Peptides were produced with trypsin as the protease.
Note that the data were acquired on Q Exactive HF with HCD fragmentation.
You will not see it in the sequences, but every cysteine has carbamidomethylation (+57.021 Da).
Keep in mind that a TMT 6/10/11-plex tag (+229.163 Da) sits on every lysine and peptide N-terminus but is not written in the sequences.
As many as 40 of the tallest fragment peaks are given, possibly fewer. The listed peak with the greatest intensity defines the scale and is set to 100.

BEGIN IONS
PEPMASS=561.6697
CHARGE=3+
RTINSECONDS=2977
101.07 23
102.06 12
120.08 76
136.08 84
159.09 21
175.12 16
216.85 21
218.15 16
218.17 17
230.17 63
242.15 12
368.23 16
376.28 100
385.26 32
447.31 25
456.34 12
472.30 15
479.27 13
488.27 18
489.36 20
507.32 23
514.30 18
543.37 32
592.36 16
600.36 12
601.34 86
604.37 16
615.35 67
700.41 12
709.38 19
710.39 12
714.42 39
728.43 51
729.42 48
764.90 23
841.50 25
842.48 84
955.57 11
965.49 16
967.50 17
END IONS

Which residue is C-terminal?
The residue is arginine (R).

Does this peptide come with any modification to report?
Modifications to report: none.

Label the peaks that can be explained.
y1 +R 175.12; y3 +PI 385.26; y4 +E 514.30; y5 +T 615.35; y6 +L 728.43; b2 +EL 472.30; b3 +E 601.34; b4 +L 714.42; b5 +Q 842.48; b6 +I 955.57; y3-NH3 368.23; immonium Q 101.07; immonium E 102.06; tag ion 230.17

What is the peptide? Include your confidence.
ELELQILTEPIR
Est. probability: 99%

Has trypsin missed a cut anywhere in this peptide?
No site was missed.

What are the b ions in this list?
b2, b3, b4, b5 and b6.

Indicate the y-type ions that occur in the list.
y1, y3, y4, y5 and y6.

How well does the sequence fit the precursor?
The deviation from the calculated m/z of 561.6679 is +3.3 ppm.